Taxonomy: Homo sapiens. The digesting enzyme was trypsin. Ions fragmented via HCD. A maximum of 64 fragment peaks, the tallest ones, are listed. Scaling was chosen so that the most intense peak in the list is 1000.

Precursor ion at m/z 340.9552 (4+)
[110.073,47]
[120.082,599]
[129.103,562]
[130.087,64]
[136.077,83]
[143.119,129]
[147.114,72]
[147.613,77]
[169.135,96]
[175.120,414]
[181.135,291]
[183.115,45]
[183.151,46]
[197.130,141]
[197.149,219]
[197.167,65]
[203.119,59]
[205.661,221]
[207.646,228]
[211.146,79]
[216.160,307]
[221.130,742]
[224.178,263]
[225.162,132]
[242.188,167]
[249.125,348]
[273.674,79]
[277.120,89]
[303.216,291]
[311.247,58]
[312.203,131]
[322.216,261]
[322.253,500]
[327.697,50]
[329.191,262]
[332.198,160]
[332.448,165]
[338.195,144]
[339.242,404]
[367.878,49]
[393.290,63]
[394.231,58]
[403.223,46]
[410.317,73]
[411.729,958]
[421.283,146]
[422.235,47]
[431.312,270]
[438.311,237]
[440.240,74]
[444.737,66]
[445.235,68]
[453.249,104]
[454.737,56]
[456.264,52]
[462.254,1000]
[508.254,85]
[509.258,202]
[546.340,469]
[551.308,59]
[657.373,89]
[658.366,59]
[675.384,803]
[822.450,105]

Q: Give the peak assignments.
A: 175.12 [y1 +R]; 303.22 [y2 +K]; 431.31 [y3 +K]; 216.16 [y3^2+]; 546.34 [y4 +D]; 273.67 [y4^2+]; 675.38 [y5 +E]; 338.20 [y5^2+]; 822.45 [y6 +F]; 411.73 [y6^2+]; 462.25 [y7^2+ +T]; 242.19 [b2 +KL]; 339.24 [b3 +P]; 438.31 [b4 +V]; 207.65 [y3-NH3^2+]; 657.37 [y5-H2O]; 329.19 [y5-H2O^2+]; 453.25 [y7-H2O^2+]; 551.31 [y9-H2O^2+]; 224.18 [b2-H2O]; 225.16 [b2-NH3]; 322.22 [b3-NH3]; 421.28 [b4-NH3]; 211.15 [b4-NH3^2+]; 311.25 [a3]; 410.32 [a4]; 169.14 [int PV-CO]; 197.13 [int PV]; 221.13 [int TF-CO]; 249.13 [int TF]; 277.12 [int FE]; 120.08 [Imm-F]

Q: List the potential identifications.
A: KLPVTFEDKKR 0.99

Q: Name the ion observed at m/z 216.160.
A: m/z 216.160 is assigned as y3^2+, that is, the last 3 residues (KKR), charge 2+.